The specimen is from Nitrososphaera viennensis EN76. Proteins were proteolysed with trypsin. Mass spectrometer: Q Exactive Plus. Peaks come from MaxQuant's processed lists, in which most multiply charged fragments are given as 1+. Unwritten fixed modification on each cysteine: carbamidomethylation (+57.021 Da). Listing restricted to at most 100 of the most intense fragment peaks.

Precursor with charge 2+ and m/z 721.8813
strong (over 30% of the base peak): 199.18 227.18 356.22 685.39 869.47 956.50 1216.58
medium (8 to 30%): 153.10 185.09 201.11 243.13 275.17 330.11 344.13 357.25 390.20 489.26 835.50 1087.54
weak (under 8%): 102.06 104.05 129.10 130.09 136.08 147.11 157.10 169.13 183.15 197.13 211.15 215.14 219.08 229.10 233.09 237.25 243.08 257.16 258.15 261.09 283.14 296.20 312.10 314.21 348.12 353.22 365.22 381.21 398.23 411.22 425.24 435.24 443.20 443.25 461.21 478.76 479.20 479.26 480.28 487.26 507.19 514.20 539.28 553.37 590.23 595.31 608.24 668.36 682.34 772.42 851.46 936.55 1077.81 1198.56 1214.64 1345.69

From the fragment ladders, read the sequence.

Precursor m/z 721.8813 at 2+ works out to 1441.748 Da neutral mass.

The y ladder begins at 19.018 (water plus a proton) and is read from the C-terminus:
y1 147.11: +128.09 = K
y2 275.17: +128.06 = Q
y3 390.20: +115.03 = D
y4 489.26: +99.06 = V
y6 685.39: +196.13 = possibly P + V (order not shown)
y7 772.42: +87.03 = S
y8 869.47: +97.05 = P
y9 956.50: +87.03 = S
y10 1087.54: +131.04 = M
y11 1216.58: +129.04 = E
Interval from the last y ion to the full peptide (MH+): 226.18 = a gap consistent with L/I + L/I

b ions in order from the N-terminus, measured from a proton (1.007):
b2 227.18: +226.17 = a gap consistent with L/I + L/I
b3 356.22: +129.04 = E
b4 487.26: +131.04 = M

Partial sequence: {226.17}EMSPS{196.13}VDQK.

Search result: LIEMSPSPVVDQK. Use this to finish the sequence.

Gap 226.17 -> LI (226.168)
Gap 196.13 -> PV (196.121)
The peptide's calculated mass is 1441.749 Da.

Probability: 0.99
Fragment matches:
| m/z | ion |
|---|---|
| 199.18 | a2 |
| 869.47 | y8 |
| 227.18 | b2 |
| 356.22 | b3 |
| 956.50 | y9 |
| 1216.58 | y11 |
| 685.39 | y6 |
| 1087.54 | y10 |
| 330.11 | internal EMS-H2O |
| 390.20 | y3 |
| 489.26 | y4 |
| 275.17 | y2 |
| 243.13 | internal IE |
| 185.09 | internal SP |
| 261.09 | internal EM |
| 147.11 | y1 |
| 258.15 | y2-NH3 |
| 595.31 | internal PSPVVD |
| 129.10 | y1-H2O |
| 772.42 | y7 |
| 233.09 | internal EM-CO |
| 348.12 | internal EMS |
| 411.22 | internal PVVD |
| 296.20 | internal PVV |
| 480.28 | internal PSPVV |
| 381.21 | internal PSPV |
| 487.26 | b4 |
| 257.16 | y2-H2O |
| 157.10 | internal SP-CO |
| 130.09 | y1-NH3 |
| 851.46 | y8-H2O |
| 169.13 | internal PV-CO |
| 104.05 | immonium M |
| 461.21 | internal IEMS |
| 435.24 | y8^2 |
| 197.13 | internal PV |
| 478.76 | y9^2 |
| 243.08 | internal EM-H2O |
| 102.06 | immonium E |
| 219.08 | internal MS |
| 668.36 | y6-NH3 |
| 215.14 | internal IE-CO |